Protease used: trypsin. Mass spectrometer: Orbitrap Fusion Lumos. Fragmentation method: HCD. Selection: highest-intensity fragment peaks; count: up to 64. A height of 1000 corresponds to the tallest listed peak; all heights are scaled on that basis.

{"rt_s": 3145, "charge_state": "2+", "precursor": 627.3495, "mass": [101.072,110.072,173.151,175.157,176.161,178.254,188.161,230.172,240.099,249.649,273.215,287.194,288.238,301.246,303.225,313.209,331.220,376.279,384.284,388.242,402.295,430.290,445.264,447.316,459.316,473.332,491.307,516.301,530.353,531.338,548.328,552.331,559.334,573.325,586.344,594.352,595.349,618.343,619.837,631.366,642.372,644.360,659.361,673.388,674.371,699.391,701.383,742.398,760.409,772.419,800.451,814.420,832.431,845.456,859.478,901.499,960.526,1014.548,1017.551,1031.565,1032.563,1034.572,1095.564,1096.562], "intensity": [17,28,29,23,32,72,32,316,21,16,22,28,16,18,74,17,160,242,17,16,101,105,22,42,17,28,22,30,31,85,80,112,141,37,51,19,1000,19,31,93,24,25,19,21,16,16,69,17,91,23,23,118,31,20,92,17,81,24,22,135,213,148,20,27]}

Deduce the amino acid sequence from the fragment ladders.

The precursor is at m/z 627.3495, its charge is 2+, and its neutral mass is 1252.684 Da.

y ladder as read from the C-terminus, with water plus a proton (19.018) as the base:
y1 376.279: +357.261 = K(+229.16)
y2 491.307: +115.028 = D
y3 548.328: +57.021 = G
From the last y ion to the intact peptide (MH+): 705.36 = an unresolved gap

We read the b series from the N-terminus, starting from a proton (1.007):
b1 331.220: +330.213 = T with the terminal +229.16
b2 430.290: +99.070 = V
b3 559.334: +129.044 = E

b 559.334 plus y 548.328 differs from the neutral mass plus two protons by 147.04 = M(+15.99)

Peptide match [+229.1629]-TVEM[+15.9949]GDK[+229.1629]; calc. mass 1252.674 Da.

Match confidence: 99%
Peaks accounted for: y_1+ = 376.28 | y_2+ = 491.31 | y_3+ = 548.33 | b_1+ = 331.22 | b_2+ = 430.29 | b_3+ = 559.33 | y_4-CH4SO+ = 631.37 | y_5-CH4SO+ = 760.41 | y_6-CH4SO+ = 859.48 | b_4-CH4SO+ = 642.37 | b_5-CH4SO+ = 699.39 | b_6-CH4SO+ = 814.42 | a_1+ = 303.23 | a_2+ = 402.30 | a_3+ = 531.34 | prec-CH4SO++ = 595.35 | prec-H2O++ = 618.34 | whole tag = 230.17